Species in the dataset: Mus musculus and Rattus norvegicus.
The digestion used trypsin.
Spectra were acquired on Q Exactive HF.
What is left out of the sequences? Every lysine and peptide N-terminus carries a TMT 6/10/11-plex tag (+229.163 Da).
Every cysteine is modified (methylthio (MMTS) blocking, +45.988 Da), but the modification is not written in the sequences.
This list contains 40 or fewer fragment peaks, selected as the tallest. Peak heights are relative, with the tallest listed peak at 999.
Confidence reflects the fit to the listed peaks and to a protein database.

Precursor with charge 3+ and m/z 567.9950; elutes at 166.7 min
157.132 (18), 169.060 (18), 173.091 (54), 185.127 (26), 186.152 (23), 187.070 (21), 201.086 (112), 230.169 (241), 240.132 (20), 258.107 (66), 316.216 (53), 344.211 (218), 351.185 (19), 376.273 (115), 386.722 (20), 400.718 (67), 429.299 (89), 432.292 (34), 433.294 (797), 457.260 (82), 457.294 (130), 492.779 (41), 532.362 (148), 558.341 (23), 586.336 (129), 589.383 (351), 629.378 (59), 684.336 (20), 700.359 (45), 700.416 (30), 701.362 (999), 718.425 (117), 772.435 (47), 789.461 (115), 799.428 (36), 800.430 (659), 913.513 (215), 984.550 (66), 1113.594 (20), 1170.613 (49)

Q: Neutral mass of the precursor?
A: Mass (neutral) 1700.963 Da, computed as (m/z − 1.00728) × 3.

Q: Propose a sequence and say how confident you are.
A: {"NIEDVIAQ(deam)GVGK": "99%"}

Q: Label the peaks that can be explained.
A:
b4	701.362
y2	433.294
b5	800.430
y4	589.383
whole tag	230.169
b1	344.211
b6	913.513
y3	532.362
b2	457.294
b3	586.336
y5	718.425
y1	376.273
y6	789.461
internal AQ(deam)	201.086
a2	429.299
b7	984.550
internal AQ(deam)G	258.107
internal AQ(deam)-CO	173.091
a1	316.216
b9	1170.613
y6-NH3	772.435
internal IA	185.127
a3	558.341
internal Q(deam)G	187.070
y6-NH3²⁺	386.722
b8	1113.594
b4-NH3	684.336
internal IA-CO	157.132

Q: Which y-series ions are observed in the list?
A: y1, y2, y3, y4, y5 and y6.

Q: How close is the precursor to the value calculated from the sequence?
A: The m/z calculates to 567.9978, so the error is -4.9 ppm.